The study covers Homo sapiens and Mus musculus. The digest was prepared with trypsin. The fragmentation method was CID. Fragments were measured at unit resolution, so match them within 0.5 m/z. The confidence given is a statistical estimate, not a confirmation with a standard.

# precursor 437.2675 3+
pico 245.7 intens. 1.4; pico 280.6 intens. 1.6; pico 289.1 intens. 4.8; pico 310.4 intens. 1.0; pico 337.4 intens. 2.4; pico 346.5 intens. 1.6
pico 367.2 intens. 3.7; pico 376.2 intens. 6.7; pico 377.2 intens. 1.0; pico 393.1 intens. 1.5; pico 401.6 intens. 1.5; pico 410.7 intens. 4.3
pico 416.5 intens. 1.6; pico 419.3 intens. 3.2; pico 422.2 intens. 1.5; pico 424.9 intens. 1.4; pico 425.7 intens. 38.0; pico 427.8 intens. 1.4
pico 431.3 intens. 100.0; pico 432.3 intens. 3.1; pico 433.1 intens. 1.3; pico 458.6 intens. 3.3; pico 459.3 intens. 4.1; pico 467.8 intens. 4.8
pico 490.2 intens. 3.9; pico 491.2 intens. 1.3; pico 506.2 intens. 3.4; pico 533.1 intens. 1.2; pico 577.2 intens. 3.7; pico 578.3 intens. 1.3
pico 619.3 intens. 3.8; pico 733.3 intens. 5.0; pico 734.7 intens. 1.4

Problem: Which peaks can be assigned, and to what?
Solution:
376.2	y(1) +K[TMT6plex]
490.2	y(2) +N
577.2	y(3) +S
289.1	y(3)++
506.2	b(2) +[TMT6plex]-LY
619.3	b(3) +L
733.3	b(4) +N
367.2	b(4)++
410.7	b(5)++ +S
467.8	b(6)++ +N
431.3	precursor-H2O+++
377.2	y(1) M+1
491.2	y(2) M+1
578.3	y(3) M+1

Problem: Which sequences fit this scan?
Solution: [TMT6plex]-LYLNSNK[TMT6plex] (prob. 95%)

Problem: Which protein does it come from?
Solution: Protein flightless-1 homolog (FLII, Q13045, Homo sapiens), residues 297 to 303; the same sequence is also encoded elsewhere (other genes: 1).

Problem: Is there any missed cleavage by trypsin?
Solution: None.

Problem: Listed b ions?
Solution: b2, b3, b4, b5 and b6.

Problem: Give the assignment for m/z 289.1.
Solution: Ion y(3)++ is the peak at m/z 289.1: the last 3 residues (SNK), charge 2+.